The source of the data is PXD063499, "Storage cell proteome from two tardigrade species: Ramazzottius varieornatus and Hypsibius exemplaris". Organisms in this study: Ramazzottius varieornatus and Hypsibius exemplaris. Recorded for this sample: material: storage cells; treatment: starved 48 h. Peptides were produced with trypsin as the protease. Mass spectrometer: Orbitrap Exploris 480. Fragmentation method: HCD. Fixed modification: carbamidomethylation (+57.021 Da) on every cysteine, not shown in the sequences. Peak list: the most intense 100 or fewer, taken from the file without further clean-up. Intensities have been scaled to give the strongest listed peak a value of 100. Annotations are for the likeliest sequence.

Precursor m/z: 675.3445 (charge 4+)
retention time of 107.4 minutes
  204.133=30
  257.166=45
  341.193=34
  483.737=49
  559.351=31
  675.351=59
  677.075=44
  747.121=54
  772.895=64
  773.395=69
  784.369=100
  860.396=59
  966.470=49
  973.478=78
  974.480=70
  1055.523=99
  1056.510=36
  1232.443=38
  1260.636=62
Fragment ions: y2+ +GK at 204.133, y3+ +H at 341.193, y8+ at 860.396, y9+ +I at 973.478, y12+ +STV at 1260.636, y16++ at 772.895, b7+ at 784.369, b10+ +LSA at 1055.523, b9-H2O+ at 966.470, b9-H2O++ at 483.737, precursor++++ at 675.351, y16++ M+1 at 773.395, y9+ M+1 at 974.480
Putative peptide: ALHPSDYLSAVGAGVSTVIDM[Oxidation]ASVHGK
Certainty: 0.90
Calculated mass: 2697.3432 Da | Bonds covered: 8 of 26 | Precursor neutral mass: 2697.349 Da